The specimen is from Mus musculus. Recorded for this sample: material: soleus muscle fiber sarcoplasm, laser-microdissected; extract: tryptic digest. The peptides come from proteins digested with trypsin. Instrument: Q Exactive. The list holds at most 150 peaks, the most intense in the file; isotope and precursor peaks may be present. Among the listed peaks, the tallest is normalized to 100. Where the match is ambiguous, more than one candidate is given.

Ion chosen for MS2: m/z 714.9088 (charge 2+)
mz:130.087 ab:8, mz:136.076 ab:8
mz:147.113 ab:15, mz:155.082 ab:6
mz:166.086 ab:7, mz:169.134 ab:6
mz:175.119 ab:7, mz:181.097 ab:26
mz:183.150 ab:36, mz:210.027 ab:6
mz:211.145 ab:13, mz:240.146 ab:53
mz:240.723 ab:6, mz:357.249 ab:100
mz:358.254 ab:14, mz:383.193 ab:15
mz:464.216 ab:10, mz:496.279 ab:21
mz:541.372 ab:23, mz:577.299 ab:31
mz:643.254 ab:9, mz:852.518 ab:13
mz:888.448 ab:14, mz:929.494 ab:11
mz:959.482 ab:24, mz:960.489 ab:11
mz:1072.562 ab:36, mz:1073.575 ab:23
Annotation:
  147.11 y1
  357.25 y3
  541.37 y5
  852.52 y8
  464.22 b4
  577.30 b5
  888.45 b8
  959.48 b9
  1072.56 b10
  130.09 y1-NH3
  183.15 int LP-CO
  211.15 int LP
  383.19 int PVDA
  496.28 int PVDAI
  136.08 immonium Y
  358.25 y3 13C
  960.49 b9 13C
  1073.58 b10 13C
Peptide: KGYDLPVDAIPIK
Chance of being right: 99%
Matched intensity: 75%
Cleavages seen: 6 of 12
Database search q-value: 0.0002
From protein: Nebulin (Neb, A0A571BF58)
Organism: Mus musculus
Observed mass: 1427.803 Da